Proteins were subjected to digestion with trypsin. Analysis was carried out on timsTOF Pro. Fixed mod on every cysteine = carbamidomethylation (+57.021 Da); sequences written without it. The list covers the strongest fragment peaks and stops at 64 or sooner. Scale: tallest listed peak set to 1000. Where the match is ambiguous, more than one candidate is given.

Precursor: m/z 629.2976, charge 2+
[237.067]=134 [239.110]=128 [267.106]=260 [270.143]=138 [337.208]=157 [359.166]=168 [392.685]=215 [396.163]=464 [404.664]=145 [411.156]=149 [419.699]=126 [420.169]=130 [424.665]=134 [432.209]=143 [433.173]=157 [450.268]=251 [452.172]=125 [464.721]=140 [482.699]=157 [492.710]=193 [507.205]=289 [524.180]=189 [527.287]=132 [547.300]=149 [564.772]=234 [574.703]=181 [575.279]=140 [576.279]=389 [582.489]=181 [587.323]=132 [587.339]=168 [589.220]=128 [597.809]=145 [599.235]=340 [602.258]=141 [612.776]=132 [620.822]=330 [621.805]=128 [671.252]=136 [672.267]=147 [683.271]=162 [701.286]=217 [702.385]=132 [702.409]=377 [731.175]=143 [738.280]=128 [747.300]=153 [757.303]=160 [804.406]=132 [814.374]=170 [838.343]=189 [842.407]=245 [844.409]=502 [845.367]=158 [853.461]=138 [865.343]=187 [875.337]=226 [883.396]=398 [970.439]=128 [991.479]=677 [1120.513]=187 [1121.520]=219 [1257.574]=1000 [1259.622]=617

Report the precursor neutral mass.
The calculation (m/z − 1.00728) × 2 returns 1256.581 Da.

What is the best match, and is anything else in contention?
1. HEFPCHGFVK	very strong, 99%

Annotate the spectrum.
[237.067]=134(unassigned) [239.110]=128(a2+) [267.106]=260(b2+) [270.143]=138(unassigned) [337.208]=157(unassigned) [359.166]=168(unassigned) [392.685]=215(unassigned) [396.163]=464(b3-H2O+) [404.664]=145(b6++) [411.156]=149(unassigned) [419.699]=126(unassigned) [420.169]=130(unassigned) [424.665]=134(unassigned) [432.209]=143(unassigned) [433.173]=157(b7++) [450.268]=251(y4+) [452.172]=125(unassigned) [464.721]=140(unassigned) [482.699]=157(unassigned) [492.710]=193(unassigned) [507.205]=289(unassigned) [524.180]=189(unassigned) [527.287]=132(unassigned) [547.300]=149(unassigned) [564.772]=234(unassigned) [574.703]=181(unassigned) [575.279]=140(unassigned) [576.279]=389(unassigned) [582.489]=181(unassigned) [587.323]=132(y5+) [587.339]=168(unassigned) [589.220]=128(unassigned) [597.809]=145(unassigned) [599.235]=340(PCHGF internal) [602.258]=141(unassigned) [612.776]=132(unassigned) [620.822]=330(unassigned) [621.805]=128(unassigned) [671.252]=136(b5+) [672.267]=147(unassigned) [683.271]=162(unassigned) [701.286]=217(unassigned) [702.385]=132(unassigned) [702.409]=377(unassigned) [731.175]=143(unassigned) [738.280]=128(unassigned) [747.300]=153(unassigned) [757.303]=160(unassigned) [804.406]=132(unassigned) [814.374]=170(unassigned) [838.343]=189(unassigned) [842.407]=245(unassigned) [844.409]=502(y7+) [845.367]=158(unassigned) [853.461]=138(unassigned) [865.343]=187(b7+) [875.337]=226(unassigned) [883.396]=398(unassigned) [970.439]=128(unassigned) [991.479]=677(y8+) [1120.513]=187(y9+) [1121.520]=219(y9+ iso1) [1257.574]=1000(precursor+) [1259.622]=617(unassigned)

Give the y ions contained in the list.
y4, y5, y7, y8 and y9.

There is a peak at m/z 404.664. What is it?
The peak at m/z 404.664 comes from b6++, that is, the first 6 residues (HEFPCH), charge 2+.